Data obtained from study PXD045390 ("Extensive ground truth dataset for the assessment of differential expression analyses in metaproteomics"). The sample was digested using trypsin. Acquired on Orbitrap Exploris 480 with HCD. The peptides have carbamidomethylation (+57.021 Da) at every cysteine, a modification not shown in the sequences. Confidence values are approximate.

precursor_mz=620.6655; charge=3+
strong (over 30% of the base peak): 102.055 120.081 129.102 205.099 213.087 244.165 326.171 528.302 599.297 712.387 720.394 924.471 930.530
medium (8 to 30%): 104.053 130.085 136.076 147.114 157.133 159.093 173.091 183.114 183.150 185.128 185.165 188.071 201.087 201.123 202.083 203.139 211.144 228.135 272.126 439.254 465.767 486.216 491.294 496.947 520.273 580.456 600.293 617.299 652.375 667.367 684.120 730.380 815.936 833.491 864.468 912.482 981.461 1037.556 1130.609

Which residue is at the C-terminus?
K, that is, lysine.

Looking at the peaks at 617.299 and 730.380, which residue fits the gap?
Spacing 113.081 -> leucine or isoleucine (L/I), residue mass 113.084.

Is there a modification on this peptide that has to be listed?
Negative.

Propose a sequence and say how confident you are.
MTVGDIIAEPLTVFEPK 0.99

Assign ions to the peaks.
102.06 -> immonium E; 104.05 -> immonium M; 120.08 -> immonium F; 129.10 -> y1-18; 130.09 -> y1-17; 147.11 -> y1; 157.13 -> IA-28 internal; 173.09 -> AE-28 internal; 183.11 -> TV-18 internal; 183.15 -> PL-28 internal; 185.13 -> IA internal; 201.09 -> AE internal; 201.12 -> TV internal; 205.10 -> a2; 211.14 -> PL internal; 244.17 -> y2; 272.13 -> VGD internal; 465.77 -> y8^2; 520.27 -> y4; 599.30 -> b6-18; 617.30 -> b6; 720.39 -> y6; 730.38 -> b7; 833.49 -> y7; 930.53 -> y8; 1130.61 -> y10

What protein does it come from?
ATP-binding component of ABC transporter protein (oppF, Q1MDE2, Rhizobium johnstonii), residues 111 to 127 (not unique: other genes encoding it, 12).

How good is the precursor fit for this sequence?
-0.2 ppm, based on a calculated m/z of 620.6656.